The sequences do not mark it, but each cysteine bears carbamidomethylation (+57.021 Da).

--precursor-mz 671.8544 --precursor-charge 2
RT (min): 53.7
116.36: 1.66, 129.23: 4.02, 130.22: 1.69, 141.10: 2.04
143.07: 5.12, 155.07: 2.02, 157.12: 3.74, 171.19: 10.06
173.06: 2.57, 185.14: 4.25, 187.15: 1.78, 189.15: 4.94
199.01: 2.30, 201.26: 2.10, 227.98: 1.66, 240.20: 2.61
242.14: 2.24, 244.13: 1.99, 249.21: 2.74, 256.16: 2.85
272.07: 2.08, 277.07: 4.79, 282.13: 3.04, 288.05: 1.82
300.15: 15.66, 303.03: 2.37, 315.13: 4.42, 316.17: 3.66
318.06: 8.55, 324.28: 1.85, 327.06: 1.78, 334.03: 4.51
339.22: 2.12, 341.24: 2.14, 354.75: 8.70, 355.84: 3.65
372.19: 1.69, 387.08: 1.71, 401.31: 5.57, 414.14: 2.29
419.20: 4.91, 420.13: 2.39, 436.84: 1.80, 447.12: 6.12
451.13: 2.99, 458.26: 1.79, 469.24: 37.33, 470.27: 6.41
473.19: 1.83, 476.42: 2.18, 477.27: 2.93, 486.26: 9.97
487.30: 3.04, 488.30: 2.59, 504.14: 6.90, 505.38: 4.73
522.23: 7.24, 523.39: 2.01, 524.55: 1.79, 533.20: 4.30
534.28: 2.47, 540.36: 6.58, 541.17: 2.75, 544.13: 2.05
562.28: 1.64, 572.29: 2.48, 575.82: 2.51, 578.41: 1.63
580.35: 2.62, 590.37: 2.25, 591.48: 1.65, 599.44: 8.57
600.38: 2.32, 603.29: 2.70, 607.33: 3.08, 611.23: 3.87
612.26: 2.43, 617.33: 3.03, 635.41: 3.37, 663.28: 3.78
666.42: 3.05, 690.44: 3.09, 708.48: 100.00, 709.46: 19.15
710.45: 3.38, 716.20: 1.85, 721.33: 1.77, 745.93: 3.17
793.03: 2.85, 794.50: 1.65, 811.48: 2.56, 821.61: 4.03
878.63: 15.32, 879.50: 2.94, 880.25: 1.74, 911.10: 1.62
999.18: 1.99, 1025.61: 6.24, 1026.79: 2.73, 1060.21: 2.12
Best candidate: STEFGIPAAPGPAK, 0.99
Modifications: none | Elemental formula: C61H95N15O19 | Calculated mass: 1341.6929 Da | Explained intensity: 57% | Bonds covered: 8 of 13 | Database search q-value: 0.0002 | Source protein: Transcription antitermination protein NusB (nusB, A0A1S1P250) | Residues whose order the peaks leave open: S1-T2, P7-A8, P10-G11, P12-K14
Fragment annotation: {"y8": 708.48, "y5": 469.24, "y8 M+1": 709.46, "b3-H2O": 300.15, "y10": 878.63, "b2-H2O": 171.19, "y8 2+": 354.75, "b3": 318.06, "b5": 522.23, "b5-H2O": 504.14, "y6": 540.36, "y5 M+1": 470.27, "y11": 1025.61, "b4-H2O": 447.12, "b2": 189.15, "y3": 315.13, "y9": 821.61, "b6": 635.41, "a6": 607.33, "b6-H2O": 617.33, "y10 M+1": 879.50, "y6 M+1": 541.17, "y11 M+1": 1026.79}

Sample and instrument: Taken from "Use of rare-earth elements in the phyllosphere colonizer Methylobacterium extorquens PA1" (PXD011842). organism=Methylorubrum extorquens PA1. Sample conditions: strain: PA1; material: bacterial cells. Peptides were produced with trypsin as the protease. Instrument: Orbitrap Fusion; fragmentation: HCD. Fragment tolerance: 0.5 m/z.